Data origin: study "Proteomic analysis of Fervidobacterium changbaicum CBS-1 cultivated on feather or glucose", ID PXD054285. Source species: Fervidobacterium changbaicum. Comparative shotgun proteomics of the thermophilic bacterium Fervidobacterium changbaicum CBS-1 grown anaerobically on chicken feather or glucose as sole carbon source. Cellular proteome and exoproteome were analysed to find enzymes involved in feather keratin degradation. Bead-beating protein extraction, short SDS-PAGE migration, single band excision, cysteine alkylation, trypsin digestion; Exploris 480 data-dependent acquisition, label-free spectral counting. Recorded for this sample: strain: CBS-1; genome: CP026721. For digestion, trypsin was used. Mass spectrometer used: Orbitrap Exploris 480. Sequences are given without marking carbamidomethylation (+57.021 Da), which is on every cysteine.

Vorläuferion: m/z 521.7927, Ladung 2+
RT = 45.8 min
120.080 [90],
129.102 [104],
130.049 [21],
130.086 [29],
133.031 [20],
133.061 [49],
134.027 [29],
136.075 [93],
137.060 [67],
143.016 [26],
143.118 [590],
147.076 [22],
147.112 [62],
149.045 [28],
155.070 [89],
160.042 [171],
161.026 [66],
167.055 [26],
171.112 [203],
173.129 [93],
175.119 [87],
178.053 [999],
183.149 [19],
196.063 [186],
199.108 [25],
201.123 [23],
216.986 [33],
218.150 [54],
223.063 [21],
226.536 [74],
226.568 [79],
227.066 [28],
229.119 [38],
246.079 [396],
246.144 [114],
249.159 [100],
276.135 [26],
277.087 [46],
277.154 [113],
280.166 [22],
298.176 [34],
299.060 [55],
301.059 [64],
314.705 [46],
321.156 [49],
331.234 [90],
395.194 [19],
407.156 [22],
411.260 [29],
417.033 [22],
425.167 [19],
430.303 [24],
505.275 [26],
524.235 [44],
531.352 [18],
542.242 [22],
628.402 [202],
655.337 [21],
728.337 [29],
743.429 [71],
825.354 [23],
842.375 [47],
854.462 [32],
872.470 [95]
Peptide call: GLEDPTVIAK (99%)
Chemical formula: C46H79N11O16
Monoisotopic mass: 1041.5706 Da
Share of listed intensity explained: 32%
Protein: LuxR family transcriptional regulator (CBS1_07530, A0ABX5QSV3)
Protein's organism: Fervidobacterium changbaicum
Precursor neutral mass: 1041.571 Da
Cleavage: one end was not made by the enzyme
Order not fixed by the main ion series: G1-L2
Explained peaks: 147.112 -> y1, 218.150 -> y2, 331.234 -> y3, 430.303 -> y4, 531.352 -> y5, 628.402 -> y6, 314.705 -> y6++, 743.429 -> y7, 872.470 -> y8, 171.112 -> b2, 129.102 -> y1-H2O, 130.086 -> y1-NH3, 201.123 -> y2-NH3, 854.462 -> y8-H2O, 143.118 -> a2, 280.166 -> int PTV-H2O, 298.176 -> int PTV, 411.260 -> int PTVI